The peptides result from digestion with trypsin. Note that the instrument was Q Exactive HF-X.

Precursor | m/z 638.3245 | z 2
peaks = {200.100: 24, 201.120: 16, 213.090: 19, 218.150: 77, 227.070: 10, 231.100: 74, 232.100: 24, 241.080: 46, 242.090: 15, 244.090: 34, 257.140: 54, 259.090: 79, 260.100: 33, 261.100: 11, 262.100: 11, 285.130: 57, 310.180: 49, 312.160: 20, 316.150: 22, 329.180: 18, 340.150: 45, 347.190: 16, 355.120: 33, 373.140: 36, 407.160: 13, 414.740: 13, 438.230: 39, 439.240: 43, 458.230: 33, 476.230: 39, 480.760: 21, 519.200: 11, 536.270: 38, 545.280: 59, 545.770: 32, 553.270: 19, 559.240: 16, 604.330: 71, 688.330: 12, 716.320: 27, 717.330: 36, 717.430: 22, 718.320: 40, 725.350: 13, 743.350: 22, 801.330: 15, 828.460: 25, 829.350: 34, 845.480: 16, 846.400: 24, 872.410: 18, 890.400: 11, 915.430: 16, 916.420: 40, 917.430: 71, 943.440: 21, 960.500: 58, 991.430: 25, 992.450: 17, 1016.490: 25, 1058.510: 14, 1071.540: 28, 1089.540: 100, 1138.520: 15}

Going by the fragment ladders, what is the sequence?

A precursor at m/z 638.3245 with charge 2+ means a neutral mass of 1274.634 Da.

The y series goes from the C-terminus, and its starting value is water plus a proton (19.018):
y2 218.150: +199.132 = possibly A + K
y3 347.190: +129.040 = E
y4 476.230: +129.040 = E
y5 604.330: +128.100 = K
y7 845.480: +241.150 = possibly L/I + Q
y8 960.500: +115.020 = D
y9 1089.540: +129.040 = E
Between the last y ion and the whole peptide (MH+): 186.10 = possibly S + V

Beginning at a proton (1.007), read the b ions from the N-terminus:
b? 316.150: +315.143 = an open gap
b? 559.240: +243.090 = possibly D + Q, or E + N, or G + W
b? 1058.510: +499.270 = an open gap
Step from the last b ion to MH+ less water: 199.12 = possibly A + K

b 559.240 plus y 845.480 differs from the neutral mass plus two protons by 128.07 = Q
b 559.240 plus y 604.330 differs from the neutral mass plus two protons by 113.08 = L/I

Combined: [186.10 Da]EDQLKEE[199.132 Da]. These steps give only the mass of each gap. L = Leu or Ile.

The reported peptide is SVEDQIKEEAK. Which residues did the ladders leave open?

186.10: SV, 186.100 by calculation
199.132: AK, 199.132 by calculation
Whole peptide: calculated 1274.635 Da, measured 1274.634.

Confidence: 0.99
Peak assignments: 218.150 is y2, 347.190 is y3, 476.230 is y4, 604.330 is y5, 845.480 is y7, 960.500 is y8, 480.760 is y8^2+, 1089.540 is y9, 545.280 is y9^2+, 316.150 is b3, 559.240 is b5, 1058.510 is b9, 201.120 is y2-NH3, 329.180 is y3-H2O, 458.230 is y4-H2O, 828.460 is y7-NH3, 1071.540 is y9-H2O, 536.270 is y9-H2O^2+